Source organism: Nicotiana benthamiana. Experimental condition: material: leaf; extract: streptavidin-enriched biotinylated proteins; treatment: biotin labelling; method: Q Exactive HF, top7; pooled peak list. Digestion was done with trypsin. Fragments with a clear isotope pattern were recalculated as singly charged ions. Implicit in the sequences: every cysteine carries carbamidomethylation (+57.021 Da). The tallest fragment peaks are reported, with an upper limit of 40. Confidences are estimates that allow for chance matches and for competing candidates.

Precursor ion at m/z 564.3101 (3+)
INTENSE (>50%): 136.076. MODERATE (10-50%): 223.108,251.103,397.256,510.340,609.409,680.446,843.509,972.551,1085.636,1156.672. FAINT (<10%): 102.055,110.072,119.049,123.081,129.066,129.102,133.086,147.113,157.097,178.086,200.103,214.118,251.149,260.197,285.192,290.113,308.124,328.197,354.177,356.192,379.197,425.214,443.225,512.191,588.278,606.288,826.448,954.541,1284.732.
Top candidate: YSGVGAAIEYAVLHLK
Reliability: 99%
Calculated monoisotopic mass: 1689.9090 Da
Precursor error: -0.3 ppm
Intensity explained: 87%
Bonds covered: 13 of 15
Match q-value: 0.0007
Neutral mass: 1689.908 Da
Assigned peaks: 102.055 is imm. E, 110.072 is imm. H, 129.066 is GA internal, 129.102 is y1-H2O, 136.076 is imm. Y, 147.113 is y1, 157.097 is GV internal, 200.103 is GAA internal, 214.118 is GVG internal, 223.108 is a2, 251.103 is b2, 251.149 is LH internal, 260.197 is y2, 290.113 is b3-H2O, 308.124 is b3, 397.256 is y3, 510.340 is y4, 588.278 is b7-H2O, 606.288 is b7, 609.409 is y5, 680.446 is y6, 843.509 is y7, 954.541 is y8-H2O, 972.551 is y8, 1085.636 is y9, 1156.672 is y10, 1284.732 is y12